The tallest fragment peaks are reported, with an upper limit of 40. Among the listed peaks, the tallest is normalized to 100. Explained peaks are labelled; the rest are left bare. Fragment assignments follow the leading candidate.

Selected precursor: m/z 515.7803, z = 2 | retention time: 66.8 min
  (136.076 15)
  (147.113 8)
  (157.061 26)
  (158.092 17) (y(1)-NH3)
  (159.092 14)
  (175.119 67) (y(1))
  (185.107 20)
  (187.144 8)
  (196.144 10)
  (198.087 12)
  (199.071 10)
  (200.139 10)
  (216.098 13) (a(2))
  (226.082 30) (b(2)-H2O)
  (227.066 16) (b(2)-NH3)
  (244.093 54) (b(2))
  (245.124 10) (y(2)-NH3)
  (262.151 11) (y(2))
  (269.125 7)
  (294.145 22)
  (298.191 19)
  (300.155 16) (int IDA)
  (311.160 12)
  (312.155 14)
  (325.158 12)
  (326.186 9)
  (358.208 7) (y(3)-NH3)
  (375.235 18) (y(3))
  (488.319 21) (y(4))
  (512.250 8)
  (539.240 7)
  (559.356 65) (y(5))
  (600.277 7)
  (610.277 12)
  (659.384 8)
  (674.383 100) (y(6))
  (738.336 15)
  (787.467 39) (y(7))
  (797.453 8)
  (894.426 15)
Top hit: (ac)-SNIDALLSR, probability 99%
Calculated mass: 1029.5455 Da; Mass error: +0.6 ppm; Organism: Homo sapiens; Residues the ladder does not order: S1-N2

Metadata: Source organism: Homo sapiens. Recorded for this sample: clinical group: histologically normal; time: fetal; material: ovary; extract: SDS-PAGE gel protein fractionation; method: gel fractionation, LTQ Orbitrap Velos; fraction: 17. enzyme=trypsin. Peptides were fragmented with HCD.